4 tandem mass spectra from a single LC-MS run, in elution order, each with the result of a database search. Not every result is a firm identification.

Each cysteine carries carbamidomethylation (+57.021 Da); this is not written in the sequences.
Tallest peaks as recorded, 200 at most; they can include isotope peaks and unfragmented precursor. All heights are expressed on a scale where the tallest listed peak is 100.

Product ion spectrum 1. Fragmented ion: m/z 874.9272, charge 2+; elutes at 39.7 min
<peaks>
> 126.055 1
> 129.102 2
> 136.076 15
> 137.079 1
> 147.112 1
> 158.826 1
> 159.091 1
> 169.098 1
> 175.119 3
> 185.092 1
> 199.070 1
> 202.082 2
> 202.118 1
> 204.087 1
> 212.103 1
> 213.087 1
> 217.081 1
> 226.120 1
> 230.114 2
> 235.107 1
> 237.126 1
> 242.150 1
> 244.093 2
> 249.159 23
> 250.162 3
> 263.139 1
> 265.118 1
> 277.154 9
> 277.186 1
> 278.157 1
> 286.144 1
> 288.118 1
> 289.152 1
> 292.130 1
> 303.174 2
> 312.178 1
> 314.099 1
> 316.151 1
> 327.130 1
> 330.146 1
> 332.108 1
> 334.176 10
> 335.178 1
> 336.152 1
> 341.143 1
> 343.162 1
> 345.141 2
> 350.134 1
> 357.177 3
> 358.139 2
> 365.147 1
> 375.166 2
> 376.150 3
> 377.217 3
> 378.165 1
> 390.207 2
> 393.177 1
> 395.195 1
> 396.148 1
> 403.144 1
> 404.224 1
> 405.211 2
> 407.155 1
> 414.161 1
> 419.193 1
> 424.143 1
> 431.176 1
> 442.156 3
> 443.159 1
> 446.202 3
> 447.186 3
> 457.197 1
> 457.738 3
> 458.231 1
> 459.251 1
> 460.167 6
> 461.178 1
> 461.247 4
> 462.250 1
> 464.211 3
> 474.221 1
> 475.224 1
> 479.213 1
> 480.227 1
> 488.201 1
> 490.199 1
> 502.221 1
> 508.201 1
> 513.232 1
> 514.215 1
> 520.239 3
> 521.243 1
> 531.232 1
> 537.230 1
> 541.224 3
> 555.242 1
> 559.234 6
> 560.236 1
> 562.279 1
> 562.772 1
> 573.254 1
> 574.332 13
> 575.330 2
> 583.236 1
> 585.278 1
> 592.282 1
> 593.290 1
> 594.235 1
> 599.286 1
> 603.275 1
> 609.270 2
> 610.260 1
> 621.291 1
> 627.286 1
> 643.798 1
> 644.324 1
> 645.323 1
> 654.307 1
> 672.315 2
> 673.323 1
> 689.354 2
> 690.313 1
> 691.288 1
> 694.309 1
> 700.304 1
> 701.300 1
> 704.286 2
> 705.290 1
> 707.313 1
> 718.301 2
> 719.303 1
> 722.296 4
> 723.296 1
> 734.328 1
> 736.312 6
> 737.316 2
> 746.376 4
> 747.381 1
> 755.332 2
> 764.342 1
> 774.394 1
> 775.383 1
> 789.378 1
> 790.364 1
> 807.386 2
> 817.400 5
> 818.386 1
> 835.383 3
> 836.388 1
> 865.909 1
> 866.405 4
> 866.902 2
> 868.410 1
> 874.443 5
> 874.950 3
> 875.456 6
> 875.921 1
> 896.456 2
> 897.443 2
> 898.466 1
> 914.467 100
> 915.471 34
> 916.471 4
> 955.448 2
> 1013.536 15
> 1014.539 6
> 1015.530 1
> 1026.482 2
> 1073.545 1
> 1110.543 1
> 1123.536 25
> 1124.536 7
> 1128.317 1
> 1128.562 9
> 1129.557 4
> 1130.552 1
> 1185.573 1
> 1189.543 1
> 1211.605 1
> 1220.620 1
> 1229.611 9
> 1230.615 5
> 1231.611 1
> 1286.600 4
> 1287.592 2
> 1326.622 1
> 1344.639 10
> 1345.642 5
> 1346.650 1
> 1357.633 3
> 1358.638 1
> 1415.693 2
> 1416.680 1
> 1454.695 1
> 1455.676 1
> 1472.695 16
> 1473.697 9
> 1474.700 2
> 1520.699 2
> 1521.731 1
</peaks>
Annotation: no assignments
Putative IDs: not identified
Measured neutral mass: 1747.840 Da

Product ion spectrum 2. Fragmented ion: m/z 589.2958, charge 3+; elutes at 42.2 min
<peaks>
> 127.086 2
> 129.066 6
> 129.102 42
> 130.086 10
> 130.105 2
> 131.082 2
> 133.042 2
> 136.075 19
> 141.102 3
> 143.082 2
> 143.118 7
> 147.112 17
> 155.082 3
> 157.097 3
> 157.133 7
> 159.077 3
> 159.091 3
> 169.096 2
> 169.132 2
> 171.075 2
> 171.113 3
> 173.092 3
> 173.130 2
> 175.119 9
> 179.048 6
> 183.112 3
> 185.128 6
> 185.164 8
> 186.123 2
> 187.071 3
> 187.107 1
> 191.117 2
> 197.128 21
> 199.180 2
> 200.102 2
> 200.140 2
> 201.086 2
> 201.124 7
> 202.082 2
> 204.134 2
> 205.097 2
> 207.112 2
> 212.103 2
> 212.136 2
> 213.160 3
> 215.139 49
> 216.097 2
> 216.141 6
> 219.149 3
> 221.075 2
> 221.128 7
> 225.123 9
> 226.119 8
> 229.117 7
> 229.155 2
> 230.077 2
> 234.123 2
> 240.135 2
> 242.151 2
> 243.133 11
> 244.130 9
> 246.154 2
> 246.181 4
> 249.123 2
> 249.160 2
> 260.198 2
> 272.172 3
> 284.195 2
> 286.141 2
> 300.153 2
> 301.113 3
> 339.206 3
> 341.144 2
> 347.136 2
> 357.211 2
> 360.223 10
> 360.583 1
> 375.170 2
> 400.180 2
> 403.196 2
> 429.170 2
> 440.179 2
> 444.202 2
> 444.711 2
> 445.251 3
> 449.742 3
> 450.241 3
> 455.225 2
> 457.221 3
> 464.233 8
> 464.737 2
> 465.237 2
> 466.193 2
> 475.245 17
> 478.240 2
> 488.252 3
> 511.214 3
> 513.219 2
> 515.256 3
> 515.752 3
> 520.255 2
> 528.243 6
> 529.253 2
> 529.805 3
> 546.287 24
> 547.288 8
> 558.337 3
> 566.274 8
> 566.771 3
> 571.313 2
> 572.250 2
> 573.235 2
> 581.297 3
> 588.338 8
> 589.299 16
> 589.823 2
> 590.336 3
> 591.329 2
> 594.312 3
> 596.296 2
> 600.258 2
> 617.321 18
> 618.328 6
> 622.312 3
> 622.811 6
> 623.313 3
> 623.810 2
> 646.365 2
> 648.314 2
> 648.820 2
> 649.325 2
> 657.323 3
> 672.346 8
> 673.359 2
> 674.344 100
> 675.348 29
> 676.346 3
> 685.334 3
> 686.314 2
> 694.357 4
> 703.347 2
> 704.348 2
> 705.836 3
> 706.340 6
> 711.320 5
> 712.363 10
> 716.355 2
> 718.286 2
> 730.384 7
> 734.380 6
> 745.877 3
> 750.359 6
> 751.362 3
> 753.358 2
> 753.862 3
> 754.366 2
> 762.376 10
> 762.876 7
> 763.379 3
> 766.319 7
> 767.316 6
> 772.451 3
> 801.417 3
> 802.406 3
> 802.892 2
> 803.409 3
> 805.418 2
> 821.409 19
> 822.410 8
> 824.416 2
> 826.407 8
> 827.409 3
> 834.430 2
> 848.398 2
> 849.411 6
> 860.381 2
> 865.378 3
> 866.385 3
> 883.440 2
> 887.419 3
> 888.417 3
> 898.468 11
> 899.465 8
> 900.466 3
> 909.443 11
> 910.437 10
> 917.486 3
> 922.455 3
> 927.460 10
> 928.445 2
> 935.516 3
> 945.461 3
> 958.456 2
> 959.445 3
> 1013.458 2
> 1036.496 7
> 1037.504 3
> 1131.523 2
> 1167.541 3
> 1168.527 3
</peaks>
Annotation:
y1 +R	175.12
y5	445.25
y6 +I	558.34
y7 +D	673.36
y8 +G	730.38
y9 +A	801.42
y10 +P	898.47
y10^2	449.74
y13^2 +MDV	622.31
b7	766.32
b8 +V	865.38
y8-H2O	712.36
y15-H2O^2	706.34
a2	249.16
immonium Y	136.08
y10^2 13C	450.24
y13^2 13C	622.81
y13^2 13C2	623.31
y13^2 13C3	623.81
b7 13C	767.32
b8 13C	866.39
y10 13C	899.47
y10 13C2	900.47
Putative IDs:
- YIGADMDVPAGDIGVGGR selected as M+3 (0.50)
Measured neutral mass: 1764.866 Da (M+3 peak)

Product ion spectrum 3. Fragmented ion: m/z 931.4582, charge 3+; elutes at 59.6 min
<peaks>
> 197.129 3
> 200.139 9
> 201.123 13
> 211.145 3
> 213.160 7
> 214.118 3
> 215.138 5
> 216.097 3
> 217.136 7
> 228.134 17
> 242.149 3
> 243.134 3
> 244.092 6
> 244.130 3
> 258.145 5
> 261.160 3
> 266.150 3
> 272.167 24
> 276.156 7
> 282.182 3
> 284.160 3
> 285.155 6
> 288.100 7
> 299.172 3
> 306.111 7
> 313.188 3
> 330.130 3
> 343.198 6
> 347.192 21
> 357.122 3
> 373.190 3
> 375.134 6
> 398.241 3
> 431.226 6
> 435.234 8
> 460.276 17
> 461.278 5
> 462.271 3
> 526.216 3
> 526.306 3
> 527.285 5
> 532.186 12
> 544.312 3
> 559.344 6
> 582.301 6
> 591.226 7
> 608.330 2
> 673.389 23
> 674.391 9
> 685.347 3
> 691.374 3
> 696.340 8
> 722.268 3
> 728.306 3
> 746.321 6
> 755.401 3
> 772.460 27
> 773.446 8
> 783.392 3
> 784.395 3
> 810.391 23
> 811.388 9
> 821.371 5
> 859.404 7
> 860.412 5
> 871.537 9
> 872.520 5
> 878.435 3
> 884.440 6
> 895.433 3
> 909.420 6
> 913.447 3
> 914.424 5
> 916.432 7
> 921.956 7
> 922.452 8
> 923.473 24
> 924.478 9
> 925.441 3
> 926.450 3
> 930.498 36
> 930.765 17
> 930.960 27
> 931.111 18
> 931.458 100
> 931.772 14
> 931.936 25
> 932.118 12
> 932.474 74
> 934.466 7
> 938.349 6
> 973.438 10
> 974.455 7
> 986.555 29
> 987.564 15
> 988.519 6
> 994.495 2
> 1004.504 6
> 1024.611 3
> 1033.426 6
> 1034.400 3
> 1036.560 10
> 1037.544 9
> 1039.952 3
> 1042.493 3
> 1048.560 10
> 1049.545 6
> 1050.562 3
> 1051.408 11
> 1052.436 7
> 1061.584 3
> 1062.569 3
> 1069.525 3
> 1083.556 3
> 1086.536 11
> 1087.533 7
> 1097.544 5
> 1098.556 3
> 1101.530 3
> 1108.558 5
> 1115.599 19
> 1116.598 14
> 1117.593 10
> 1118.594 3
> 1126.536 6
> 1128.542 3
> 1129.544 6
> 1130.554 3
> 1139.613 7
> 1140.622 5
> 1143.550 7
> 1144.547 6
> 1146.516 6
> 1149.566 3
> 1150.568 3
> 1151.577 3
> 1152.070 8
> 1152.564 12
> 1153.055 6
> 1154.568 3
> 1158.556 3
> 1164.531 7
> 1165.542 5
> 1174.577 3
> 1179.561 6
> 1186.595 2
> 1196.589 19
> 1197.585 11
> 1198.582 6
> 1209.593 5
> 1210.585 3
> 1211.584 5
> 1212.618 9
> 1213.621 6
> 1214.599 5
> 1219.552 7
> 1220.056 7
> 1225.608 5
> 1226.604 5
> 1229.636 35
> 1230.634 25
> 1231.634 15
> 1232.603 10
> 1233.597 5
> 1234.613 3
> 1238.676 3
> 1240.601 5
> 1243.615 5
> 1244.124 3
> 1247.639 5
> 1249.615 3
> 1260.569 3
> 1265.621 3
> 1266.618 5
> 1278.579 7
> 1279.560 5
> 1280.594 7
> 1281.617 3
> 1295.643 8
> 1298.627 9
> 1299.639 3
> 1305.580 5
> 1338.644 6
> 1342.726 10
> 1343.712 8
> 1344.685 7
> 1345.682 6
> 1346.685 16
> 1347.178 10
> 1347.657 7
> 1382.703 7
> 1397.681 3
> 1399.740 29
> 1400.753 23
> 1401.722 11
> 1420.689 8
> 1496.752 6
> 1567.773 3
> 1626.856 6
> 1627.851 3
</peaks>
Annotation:
y2 +EK	276.16
y3 +A	347.19
y4 +L	460.28
y5 +V	559.34
y6 +N	673.39
y7 +V	772.46
y8 +V	871.54
y9 +D	986.56
y10 +E	1115.60
y11 +N	1229.64
y12 +L	1342.73
y13 +G	1399.74
y23^2	1243.62
y24^3 +M[Oxidation]	878.44
b3 +ASM[Oxidation]	306.11
b6 +PGM	591.23
b7 +M	722.27
b9 +DT	938.35
b10 +I	1051.41
b11 +L	1164.53
b12 +N[Deamidated]	1279.56
y2-H2O	258.15
y11-NH3	1212.62
y13-NH3	1382.70
y13-H2O^2	691.37
y22-NH3^2	1186.60
b3-H2O	288.10
b10-H2O	1033.43
b11-H2O	1146.52
precursor-NH3^3	925.44
GLN internal	285.16
VVN internal	313.19
LGLN internal	398.24
PGMMD internal	532.19
y4 13C	461.28
y6 13C	674.39
y9 13C	987.56
y10 13C	1116.60
y10 13C2	1117.59
y10 13C3	1118.59
b11 13C	1165.54
y11-NH3 13C	1213.62
y11 13C	1230.63
y11 13C2	1231.63
y23^2 13C	1244.12
y13 13C	1400.75
Putative IDs:
- ASM[Oxidation]PGMMDTILN[Deamidated]LGLNEDVVNVLAEK selected as M+1 (0.70)
- ASM[Oxidation]PGMMDTILNLGLNEDVVNVLAEK selected as M+2 (0.20)
A deamidated peptide is hard to tell from a heavier isotope of the unmodified one.
Measured neutral mass: 2791.353 Da (M+1 peak)

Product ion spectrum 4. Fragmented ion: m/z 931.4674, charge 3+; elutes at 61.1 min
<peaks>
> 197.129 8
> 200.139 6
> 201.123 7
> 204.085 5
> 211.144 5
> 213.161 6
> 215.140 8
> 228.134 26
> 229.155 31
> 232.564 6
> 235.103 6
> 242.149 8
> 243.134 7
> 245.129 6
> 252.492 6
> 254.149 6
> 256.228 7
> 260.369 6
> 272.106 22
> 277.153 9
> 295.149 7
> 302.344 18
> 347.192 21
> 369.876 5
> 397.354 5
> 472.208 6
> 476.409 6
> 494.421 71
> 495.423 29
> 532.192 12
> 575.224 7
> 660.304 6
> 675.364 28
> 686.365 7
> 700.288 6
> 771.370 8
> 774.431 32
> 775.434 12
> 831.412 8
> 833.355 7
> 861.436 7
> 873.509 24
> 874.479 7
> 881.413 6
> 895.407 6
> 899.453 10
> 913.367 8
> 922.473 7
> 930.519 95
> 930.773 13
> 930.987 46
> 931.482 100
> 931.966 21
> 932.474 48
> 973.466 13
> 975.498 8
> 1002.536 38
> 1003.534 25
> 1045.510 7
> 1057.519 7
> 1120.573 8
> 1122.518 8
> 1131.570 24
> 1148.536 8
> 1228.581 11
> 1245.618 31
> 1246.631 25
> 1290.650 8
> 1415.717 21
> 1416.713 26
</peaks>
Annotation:
y3 +AEK	347.19
y6 +NTL	675.36
y7 +V	774.43
y8 +V	873.51
y9 +E	1002.54
y10 +E	1131.57
y11 +N	1245.62
y13 +GL	1415.72
b6	575.22
b11	1148.54
y11-NH3	1228.58
b3-H2O	272.11
y7 13C	775.43
y9 13C	1003.53
y11 13C	1246.63
y13 13C	1416.71
Putative IDs:
- ASMPGMMDTILNLGLNEEVVNTLAEK selected as M+2 (0.85)
Chemical formula: C118H200N30O41S3
Monoisotopic mass: 2789.3649 Da
Measured neutral mass: 2791.380 Da (M+2 peak)
Residues whose order the peaks leave open: A1-M6, M7-L11, N12-L13, G14-L15, N21-L23, A24-K26

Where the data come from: The proteins were cleaved with trypsin.